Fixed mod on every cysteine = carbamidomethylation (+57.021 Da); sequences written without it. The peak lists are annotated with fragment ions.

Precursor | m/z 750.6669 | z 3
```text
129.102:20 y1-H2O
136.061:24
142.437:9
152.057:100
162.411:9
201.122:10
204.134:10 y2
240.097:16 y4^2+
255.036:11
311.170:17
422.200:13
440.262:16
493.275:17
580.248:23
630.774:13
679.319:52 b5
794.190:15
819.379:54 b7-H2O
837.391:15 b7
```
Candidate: HM[+15.9949]RTHTGEKPYECKDCGK
Confidence: possible

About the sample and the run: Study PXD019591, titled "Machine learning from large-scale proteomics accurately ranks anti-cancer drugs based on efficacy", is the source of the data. The sample was taken from Homo sapiens. Conditions of this sample: material: cancer cell line. enzyme=trypsin. Instrument | Q Exactive Plus.